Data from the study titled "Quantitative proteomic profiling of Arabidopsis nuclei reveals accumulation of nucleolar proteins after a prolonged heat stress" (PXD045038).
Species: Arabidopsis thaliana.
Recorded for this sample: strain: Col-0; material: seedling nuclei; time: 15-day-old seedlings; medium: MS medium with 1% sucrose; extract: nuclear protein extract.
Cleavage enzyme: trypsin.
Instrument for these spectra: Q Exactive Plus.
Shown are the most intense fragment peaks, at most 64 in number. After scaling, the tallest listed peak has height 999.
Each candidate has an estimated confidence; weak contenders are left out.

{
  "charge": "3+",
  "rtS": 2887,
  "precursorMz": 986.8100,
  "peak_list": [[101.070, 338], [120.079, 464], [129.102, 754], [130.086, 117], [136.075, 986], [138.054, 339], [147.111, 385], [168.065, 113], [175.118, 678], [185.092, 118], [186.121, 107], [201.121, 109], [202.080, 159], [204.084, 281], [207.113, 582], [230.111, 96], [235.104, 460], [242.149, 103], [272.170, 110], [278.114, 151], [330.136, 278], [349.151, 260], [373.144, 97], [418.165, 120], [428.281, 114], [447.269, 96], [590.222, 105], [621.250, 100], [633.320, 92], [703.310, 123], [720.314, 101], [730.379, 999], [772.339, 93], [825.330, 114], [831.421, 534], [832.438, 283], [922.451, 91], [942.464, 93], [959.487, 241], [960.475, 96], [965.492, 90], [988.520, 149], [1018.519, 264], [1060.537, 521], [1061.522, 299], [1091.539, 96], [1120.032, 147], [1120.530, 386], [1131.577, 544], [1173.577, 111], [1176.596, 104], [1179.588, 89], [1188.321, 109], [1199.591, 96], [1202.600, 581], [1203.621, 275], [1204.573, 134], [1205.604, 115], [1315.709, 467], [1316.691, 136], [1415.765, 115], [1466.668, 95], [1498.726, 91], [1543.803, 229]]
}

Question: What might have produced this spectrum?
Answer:
1. AYNSNGLGFGDGYVEVLAATQTPGESGKR, probability 0.99

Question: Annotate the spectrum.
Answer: 101.07 = imm Q | 120.08 = imm F | 136.08 = imm Y | 175.12 = y1 | 202.08 = internal-NS | 207.11 = a2 | 230.11 = internal-TQ | 235.10 = b2 | 278.11 = internal-YN | 349.15 = b3 | 373.14 = internal-NSNG | 418.17 = b4-H2O | 447.27 = y4 | 590.22 = b6-NH3 | 633.32 = y6 | 703.31 = b7-NH3 | 730.38 = y7 | 831.42 = y8 | 942.46 = y9-NH3 | 959.49 = y9 | 1060.54 = y10 | 1091.54 = y21²⁺ | 1120.03 = y22²⁺ | 1120.53 = y22²⁺ isotope | 1131.58 = y11 | 1176.60 = y23²⁺ | 1202.60 = y12 | 1315.71 = y13 | 1543.80 = y15

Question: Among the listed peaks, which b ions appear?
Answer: b2 and b3.

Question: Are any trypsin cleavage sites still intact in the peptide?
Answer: 1 missed: after K28.